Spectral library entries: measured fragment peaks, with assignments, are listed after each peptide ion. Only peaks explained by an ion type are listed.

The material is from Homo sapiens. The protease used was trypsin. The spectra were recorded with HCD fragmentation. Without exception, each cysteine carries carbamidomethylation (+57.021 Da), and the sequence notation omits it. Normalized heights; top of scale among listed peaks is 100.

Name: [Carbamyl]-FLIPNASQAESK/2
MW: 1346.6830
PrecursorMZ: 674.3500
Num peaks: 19
101.071 12 imm Q
102.056 12 imm E
120.081 37 imm F
129.103 34 y1-H2O
130.087 8 y1-NH3
147.113 14 y1
163.087 24 a1
191.082 100 b1
212.103 9 internal PN
234.145 6 y2
276.174 7 a2
283.141 9 internal PNA
304.166 67 b2
434.227 6 y4
466.229 13 y9++
649.314 7 y6
720.355 8 y7
834.397 9 y8
931.449 73 y9
Confidence: very high, 99%

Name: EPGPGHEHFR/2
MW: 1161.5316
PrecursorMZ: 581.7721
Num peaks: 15
175.118 30 y1
209.091 8 b2-H2O
322.187 14 y2
363.176 12 y5++
440.213 18 y7++
459.244 31 y3
468.725 41 y8++
517.250 30 y9++
572.767 100 parent-H2O++
588.286 27 y4
686.283 7 b7-H2O
725.342 13 y5
782.373 7 y6
823.351 6 b8-H2O
936.444 16 y8
Confidence: very high, 99%

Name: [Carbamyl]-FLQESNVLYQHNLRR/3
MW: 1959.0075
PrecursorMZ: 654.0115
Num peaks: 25
120.081 48 imm F
136.076 17 imm Y
163.087 48 a1
175.119 41 y1
191.082 34 b1
242.150 10 internal LQ
304.166 15 b2
493.769 11 y7++
550.310 19 y8++
599.846 13 y9++
656.865 13 y10++
678.383 9 y5-NH3
691.869 11 y11-NH3++
700.382 73 y11++
755.897 17 y12-H2O++
764.904 90 y12++
806.438 6 y6-NH3
819.925 20 y13-H2O++
820.419 58 y13-NH3++
828.932 100 y13++
876.961 9 y14-NH3++
885.474 62 y14++
969.503 15 y7-NH3
986.524 7 y7
1082.584 13 y8-NH3
Confidence: very high, 99%

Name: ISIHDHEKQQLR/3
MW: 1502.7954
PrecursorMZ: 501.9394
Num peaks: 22
110.072 73 imm H
173.128 36 a2
175.119 44 y1
201.124 21 b2
253.093 37 internal HD
267.109 12 internal HE
338.183 15 internal SIH
397.538 20 y9+++
464.247 16 y11+++
469.762 23 y7++
527.274 24 y8++
544.323 29 y4
586.799 20 y9-H2O++
595.805 100 y9++
652.347 30 y10++
672.416 23 y5
686.855 13 y11-H2O++
687.348 13 y11-NH3++
695.862 95 y11++
801.456 23 y6
938.518 41 y7
1053.541 27 y8
Confidence: very high, 99%

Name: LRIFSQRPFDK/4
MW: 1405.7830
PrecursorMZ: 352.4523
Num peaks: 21
112.087 6 imm R-NH3
120.081 100 imm F
129.102 16 y1-H2O
130.086 20 y1-NH3
147.113 16 y1
253.165 60 b2-NH3
262.139 8 y2
270.192 50 b2
355.281 14 a3
360.155 5 internal PFD
372.199 8 internal SQR
383.276 19 b3
387.199 5 y6-NH3++
395.713 4 y6++
431.904 4 y10+++
439.229 18 y7++
506.260 6 y4
516.255 4 internal RPFD
530.343 3 b4
662.364 3 y5
877.453 4 y7
Confidence: very high, 99%

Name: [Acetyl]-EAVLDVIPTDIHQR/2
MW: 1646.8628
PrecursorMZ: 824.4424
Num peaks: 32
110.073 2 imm H
143.120 5 internal AV-CO
171.115 2 internal AV
172.062 8 b1
175.121 2 y1
215.105 2 a2
229.121 1 internal LD
243.100 35 b2
303.181 3 y2
314.174 19 a3
328.190 15 internal VLD
342.170 62 b3
399.228 11 internal AVLD
423.215 2 y3-NH3
427.262 2 a4
433.732 6 y7++
440.242 4 y3
455.255 21 b4
553.328 14 y4
570.283 25 b5
668.353 2 y5
669.352 10 b6
769.407 3 y6
848.449 2 y7-H2O
849.435 4 y7-NH3
866.457 100 y7
962.521 1 b9-H2O
979.542 28 y8
1078.614 11 y9
1176.622 1 y10-NH3
1193.642 24 y10
1306.728 17 y11
Confidence: very high, 99%